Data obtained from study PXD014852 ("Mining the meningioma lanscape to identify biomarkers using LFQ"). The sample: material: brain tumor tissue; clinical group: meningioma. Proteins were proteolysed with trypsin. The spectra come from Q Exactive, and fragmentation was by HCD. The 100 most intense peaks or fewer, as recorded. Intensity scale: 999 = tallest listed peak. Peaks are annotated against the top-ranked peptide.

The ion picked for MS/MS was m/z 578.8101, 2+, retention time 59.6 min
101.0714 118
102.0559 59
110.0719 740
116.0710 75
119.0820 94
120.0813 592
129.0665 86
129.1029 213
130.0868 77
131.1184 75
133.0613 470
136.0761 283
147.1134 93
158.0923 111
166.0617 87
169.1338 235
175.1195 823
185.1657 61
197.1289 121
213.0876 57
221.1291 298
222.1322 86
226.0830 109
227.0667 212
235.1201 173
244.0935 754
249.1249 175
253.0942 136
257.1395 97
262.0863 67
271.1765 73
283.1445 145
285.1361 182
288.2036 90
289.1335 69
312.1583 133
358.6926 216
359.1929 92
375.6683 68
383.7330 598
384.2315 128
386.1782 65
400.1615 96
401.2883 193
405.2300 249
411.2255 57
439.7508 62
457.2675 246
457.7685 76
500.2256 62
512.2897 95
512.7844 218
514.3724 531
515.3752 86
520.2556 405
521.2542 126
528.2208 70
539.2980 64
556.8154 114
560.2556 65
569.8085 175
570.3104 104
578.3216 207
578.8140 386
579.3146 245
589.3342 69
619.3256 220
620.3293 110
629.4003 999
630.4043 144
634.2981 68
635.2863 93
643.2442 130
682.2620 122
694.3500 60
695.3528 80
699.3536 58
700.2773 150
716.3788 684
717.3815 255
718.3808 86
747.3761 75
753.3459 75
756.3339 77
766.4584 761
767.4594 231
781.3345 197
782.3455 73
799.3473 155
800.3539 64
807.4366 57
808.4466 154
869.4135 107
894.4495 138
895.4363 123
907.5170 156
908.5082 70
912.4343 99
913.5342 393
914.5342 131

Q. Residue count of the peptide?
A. It contains 9 residues.

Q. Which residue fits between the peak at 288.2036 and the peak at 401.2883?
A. The observed gap, 113.0847, agrees with the residue mass of leucine or isoleucine (L/I), 113.0841.

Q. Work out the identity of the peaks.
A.
- 175.1195: y(1)
- 288.2036: y(2)
- 401.2883: y(3)
- 514.3724: y(4)
- 629.4003: y(5)
- 766.4584: y(6)
- 383.7330: y(6)^2
- 913.5342: y(7)
- 457.2675: y(7)^2
- 244.0935: b(2)
- 528.2208: b(4)
- 643.2442: b(5)
- 756.3339: b(6)
- 869.4135: b(7)
- 158.0923: y(1)-NH3
- 271.1765: y(2)-NH3
- 512.2897: y(8)-H2O^2
- 512.7844: y(8)-NH3^2
- 226.0830: b(2)-H2O
- 227.0667: b(2)-NH3
- 500.2256: a(4)
- 569.8085: precursor-H2O^2
- 578.8140: precursor^2
- 253.0942: int. HD
- 257.1395: int. FH-CO
- 285.1361: int. FH
- 400.1615: int. FHD
- 101.0714: Q immonium
- 110.0719: H immonium
- 120.0813: F immonium
- 384.2315: y(6)^2 iso1
- 457.7685: y(7)^2 iso1
- 515.3752: y(4) iso1
- 570.3104: precursor-H2O^2 iso1
- 579.3146: precursor^2 iso1
- 630.4043: y(5) iso1
- 767.4594: y(6) iso1
- 914.5342: y(7) iso1

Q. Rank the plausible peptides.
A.
1. DQFHDILIR (0.99)

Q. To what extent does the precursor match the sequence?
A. Error +1.7 ppm vs. calculated m/z 578.8091.

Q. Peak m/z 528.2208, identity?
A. The signal at m/z 528.2208 is annotated b(4): the first 4 residues (DQFH), charge 1+.

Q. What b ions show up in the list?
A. b2, b4, b5, b6 and b7.